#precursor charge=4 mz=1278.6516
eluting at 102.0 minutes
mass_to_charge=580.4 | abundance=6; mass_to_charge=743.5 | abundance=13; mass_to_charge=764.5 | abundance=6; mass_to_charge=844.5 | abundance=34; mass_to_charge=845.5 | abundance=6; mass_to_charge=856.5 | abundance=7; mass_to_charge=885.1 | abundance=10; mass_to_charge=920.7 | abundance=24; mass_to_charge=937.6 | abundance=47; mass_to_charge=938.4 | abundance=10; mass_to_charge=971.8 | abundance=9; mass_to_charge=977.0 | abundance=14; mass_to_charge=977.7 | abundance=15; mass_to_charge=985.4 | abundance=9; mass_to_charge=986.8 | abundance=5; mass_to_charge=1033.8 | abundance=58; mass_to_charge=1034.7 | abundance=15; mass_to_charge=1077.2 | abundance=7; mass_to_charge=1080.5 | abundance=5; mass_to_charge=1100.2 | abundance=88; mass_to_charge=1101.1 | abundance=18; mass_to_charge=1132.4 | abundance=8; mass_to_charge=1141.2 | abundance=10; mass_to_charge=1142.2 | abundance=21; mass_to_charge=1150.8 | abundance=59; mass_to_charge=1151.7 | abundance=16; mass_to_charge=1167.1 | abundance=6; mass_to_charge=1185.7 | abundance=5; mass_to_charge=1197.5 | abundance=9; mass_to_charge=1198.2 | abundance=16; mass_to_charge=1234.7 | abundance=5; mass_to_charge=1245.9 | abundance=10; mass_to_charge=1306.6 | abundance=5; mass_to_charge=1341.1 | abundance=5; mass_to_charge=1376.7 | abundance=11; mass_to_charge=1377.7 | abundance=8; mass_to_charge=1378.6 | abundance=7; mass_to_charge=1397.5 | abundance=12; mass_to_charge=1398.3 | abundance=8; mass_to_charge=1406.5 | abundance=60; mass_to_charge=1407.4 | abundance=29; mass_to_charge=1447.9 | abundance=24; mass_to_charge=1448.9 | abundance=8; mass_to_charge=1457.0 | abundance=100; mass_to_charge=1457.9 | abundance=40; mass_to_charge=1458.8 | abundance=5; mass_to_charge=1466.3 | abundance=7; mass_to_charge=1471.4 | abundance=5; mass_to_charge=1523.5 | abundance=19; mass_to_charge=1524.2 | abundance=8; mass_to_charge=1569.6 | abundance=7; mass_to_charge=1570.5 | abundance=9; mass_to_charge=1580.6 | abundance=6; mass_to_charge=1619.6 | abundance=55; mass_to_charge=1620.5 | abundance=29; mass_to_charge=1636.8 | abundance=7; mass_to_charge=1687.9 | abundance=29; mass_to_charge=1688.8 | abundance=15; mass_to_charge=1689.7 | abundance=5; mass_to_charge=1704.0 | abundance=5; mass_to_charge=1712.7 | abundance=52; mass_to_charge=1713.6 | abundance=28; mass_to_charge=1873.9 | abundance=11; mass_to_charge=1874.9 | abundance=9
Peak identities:
580.4  y2
743.5  y3
856.5  y4
985.4  y5
1687.9  y11
1873.9  y12
937.6  y12^2
1100.2  y15^2
1150.8  y16^2
1523.5  y23^2
1636.8  y25^2
764.5  b11^2
885.1  b13^2
920.7  b14^2
977.0  b15^2
1033.8  b16^2
1077.2  b17^2
1141.2  b18^2
1197.5  b19^2
1306.6  b21^2
1406.5  b23^2
1457.0  b24^2
1569.6  b26^2
1619.6  b27^2
1712.7  b28^2
1447.9  b24-H2O^2
1234.7  a9
844.5  y11^2 or b5-NH3
1688.8  y11 iso1
1874.9  y12 iso1
Potential peptides:
1. [+304.2071]-SPIMQGNTEQHQLALISQLC[+57.0215]GSITPEVWPNVDNYELYEK[+304.2071] via the M+1 peak	0.80

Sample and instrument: Origin (species): Homo sapiens. The sample: material: retina (macular punch inferior to fovea); mixed in multiplex: post-mortem interval 12 h and 18 h, 7 donors; fraction: high pH fraction 30% acetonitrile. Enzymatic digestion was performed using trypsin. Tandem mass spectra were obtained on Orbitrap Eclipse by means of CID fragmentation. Fragment m/z values are accurate only to about 0.5.